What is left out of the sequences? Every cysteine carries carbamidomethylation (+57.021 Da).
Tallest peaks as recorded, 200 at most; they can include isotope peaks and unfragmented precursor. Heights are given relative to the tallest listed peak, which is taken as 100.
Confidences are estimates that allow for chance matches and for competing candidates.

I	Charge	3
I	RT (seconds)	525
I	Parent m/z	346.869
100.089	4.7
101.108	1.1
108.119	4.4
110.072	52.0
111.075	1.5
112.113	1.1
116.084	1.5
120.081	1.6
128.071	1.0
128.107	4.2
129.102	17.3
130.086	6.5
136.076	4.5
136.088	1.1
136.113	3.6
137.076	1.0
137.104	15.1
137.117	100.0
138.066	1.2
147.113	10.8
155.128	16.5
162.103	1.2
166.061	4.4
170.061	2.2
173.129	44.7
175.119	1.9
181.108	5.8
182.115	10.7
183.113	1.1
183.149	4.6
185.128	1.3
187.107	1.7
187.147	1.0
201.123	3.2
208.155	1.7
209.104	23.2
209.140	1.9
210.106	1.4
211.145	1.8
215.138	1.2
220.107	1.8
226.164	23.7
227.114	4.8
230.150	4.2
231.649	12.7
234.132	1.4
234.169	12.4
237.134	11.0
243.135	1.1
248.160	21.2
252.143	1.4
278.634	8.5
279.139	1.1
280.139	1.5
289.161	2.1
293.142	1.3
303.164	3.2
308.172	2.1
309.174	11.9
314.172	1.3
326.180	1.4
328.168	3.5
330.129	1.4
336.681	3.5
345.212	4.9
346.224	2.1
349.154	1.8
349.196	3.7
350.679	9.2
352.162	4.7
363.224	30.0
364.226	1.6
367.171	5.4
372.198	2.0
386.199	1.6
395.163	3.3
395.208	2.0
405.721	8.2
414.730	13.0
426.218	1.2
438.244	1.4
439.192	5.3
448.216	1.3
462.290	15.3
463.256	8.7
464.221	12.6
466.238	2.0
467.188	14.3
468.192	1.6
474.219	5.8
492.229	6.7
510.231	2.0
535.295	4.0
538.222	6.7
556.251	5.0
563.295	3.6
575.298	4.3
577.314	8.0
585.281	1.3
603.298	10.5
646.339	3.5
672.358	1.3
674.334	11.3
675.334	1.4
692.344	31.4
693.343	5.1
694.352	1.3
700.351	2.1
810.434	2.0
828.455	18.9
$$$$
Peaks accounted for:
155.128 y1
226.164 y2
363.224 y3
182.115 y3²⁺
462.290 y4
231.649 y4²⁺
692.344 y6
828.455 y7
414.730 y7²⁺
463.256 y8²⁺
309.174 y8³⁺
211.145 b2
577.314 b5
289.161 b5²⁺
137.117 y1-H2O
208.155 y2-H2O
209.140 y2-NH3
345.212 y3-H2O
674.334 y6-H2O
810.434 y7-H2O
405.721 y7-H2O²⁺
183.149 a2
308.172 internal VHA
330.129 internal DDV
349.196 internal PK[+8.0142]D
352.162 internal DVH
367.171 internal K[+8.0142]DD
464.221 internal PK[+8.0142]DD
466.238 internal K[+8.0142]DDV
467.188 internal DDVH
563.295 internal PK[+8.0142]DDV
700.351 internal PK[+8.0142]DDVH
110.072 imm(H)
111.075 imm(H) M+1
364.226 y3 M+1
468.192 internal DDVH M+1
675.334 y6-H2O M+1
693.343 y6 M+1
694.352 y6 M+2
Candidates:
1. LPK[+8.0142]DDVHAK[+8.0142] - 0.99
Formula: C33[13C]12H75N9[15N]4O14
Explained intensity: 57%
Protein's organism: Homo sapiens

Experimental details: Species of origin: Homo sapiens. Proteins were proteolysed with trypsin. Instrument: Q Exactive; fragmentation: HCD.